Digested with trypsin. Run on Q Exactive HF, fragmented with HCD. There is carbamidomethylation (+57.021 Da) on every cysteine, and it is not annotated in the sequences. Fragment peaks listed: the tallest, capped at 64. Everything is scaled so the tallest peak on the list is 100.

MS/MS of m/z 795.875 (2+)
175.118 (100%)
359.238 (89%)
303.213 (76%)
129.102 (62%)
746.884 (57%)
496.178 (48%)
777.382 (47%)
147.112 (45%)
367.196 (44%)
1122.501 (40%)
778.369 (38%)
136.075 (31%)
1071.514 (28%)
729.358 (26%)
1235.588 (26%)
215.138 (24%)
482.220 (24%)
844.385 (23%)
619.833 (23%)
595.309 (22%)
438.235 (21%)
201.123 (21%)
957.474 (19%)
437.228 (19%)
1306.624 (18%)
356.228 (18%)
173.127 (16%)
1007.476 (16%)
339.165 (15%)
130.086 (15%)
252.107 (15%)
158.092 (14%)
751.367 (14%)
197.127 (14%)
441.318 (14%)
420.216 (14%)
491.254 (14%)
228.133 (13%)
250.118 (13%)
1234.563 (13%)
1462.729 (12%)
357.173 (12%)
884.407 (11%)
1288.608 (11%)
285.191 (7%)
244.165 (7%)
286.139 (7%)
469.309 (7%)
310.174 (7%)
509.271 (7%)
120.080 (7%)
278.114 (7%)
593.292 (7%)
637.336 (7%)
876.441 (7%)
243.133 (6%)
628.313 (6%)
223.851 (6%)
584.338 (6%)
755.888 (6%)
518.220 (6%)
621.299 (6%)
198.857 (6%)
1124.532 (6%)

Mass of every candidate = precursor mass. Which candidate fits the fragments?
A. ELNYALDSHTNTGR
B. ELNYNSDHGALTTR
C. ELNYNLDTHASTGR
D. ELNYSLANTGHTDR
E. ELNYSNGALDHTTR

C

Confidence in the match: 99%
Annotation: Imm-Y 136.075 | y1-NH3 158.092 | y1 175.118 | a2 215.138 | b2 243.133 | b3-H2O 339.165 | b3 357.173 | y4 420.216 | y5 491.254 | y6 628.313 | y7 729.358 | y8 844.385 | y9 957.474 | y10 1071.514 | y11 1234.563